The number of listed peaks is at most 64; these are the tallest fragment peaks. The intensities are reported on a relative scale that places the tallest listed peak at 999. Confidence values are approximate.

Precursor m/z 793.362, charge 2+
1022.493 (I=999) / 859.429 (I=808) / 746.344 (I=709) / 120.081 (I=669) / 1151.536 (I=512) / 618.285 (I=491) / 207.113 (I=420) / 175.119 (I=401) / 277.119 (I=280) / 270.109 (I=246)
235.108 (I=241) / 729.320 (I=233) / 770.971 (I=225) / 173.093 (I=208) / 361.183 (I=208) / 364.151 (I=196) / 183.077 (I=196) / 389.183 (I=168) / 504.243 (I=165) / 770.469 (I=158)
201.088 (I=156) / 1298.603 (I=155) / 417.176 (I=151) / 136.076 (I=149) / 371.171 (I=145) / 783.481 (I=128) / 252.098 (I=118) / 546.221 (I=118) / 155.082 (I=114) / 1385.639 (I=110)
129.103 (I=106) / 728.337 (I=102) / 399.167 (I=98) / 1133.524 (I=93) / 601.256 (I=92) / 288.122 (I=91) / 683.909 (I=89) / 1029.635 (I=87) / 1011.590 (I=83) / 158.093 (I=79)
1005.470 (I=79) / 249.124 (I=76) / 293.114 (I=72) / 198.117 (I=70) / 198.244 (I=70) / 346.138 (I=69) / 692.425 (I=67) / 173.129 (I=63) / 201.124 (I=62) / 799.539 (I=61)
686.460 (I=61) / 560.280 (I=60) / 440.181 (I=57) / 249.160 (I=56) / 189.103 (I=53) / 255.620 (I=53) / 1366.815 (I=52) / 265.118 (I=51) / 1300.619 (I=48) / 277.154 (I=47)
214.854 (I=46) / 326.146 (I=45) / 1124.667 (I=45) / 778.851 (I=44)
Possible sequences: {"EASFEYLQNE(me)GER": "fairly high"}
Mods: methylation on E10; Elemental formula: C68H100N18O26; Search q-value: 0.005; Measured neutral mass: 1584.709 Da; Order taken from the database: E1-A2, G11-E12
Ions assigned:
- y(8), 1022.493
- y(7), 859.429
- y(6), 746.344
- imm. F, 120.081
- y(9), 1151.536
- y(5), 618.285
- int(SF-CO), 207.113
- y(1), 175.119
- int(FE), 277.119
- b(3)-H2O, 270.109
- int(SF), 235.108
- y(6)-NH3, 729.320
- a(2), 173.093
- y(3), 361.183
- int(SFE), 364.151
- b(2)-H2O, 183.077
- y(4), 504.243
- b(2), 201.088
- y(10), 1298.603
- b(4)-H2O, 417.176
- imm. Y, 136.076
- b(5)-H2O, 546.221
- y(11), 1385.639
- y(6)-H2O, 728.337
- y(9)-H2O, 1133.524
- y(5)-NH3, 601.256
- b(3), 288.122
- y(1)-NH3, 158.093
- y(8)-NH3, 1005.470
- int(FE-CO), 249.124
- int(EY), 293.114
- int(SFE-H2O), 346.138
- int(FEY), 440.181
- int(YL-CO), 249.160
- int(EY-CO), 265.118
- int(YL), 277.154

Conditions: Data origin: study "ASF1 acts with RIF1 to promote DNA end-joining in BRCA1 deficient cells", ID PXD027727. Sampled organism(s): Homo sapiens. Recorded for this sample: strain: HEK293T; material: cells; genotype: SFB tag knock-in at endogenous RIF1 N-terminus; treatment: bait: SFB-RIF1; extract: soluble fraction, tandem affinity purification. Protein digestion was performed with trypsin. MS2 spectra: HCD, acquired on Q Exactive HF.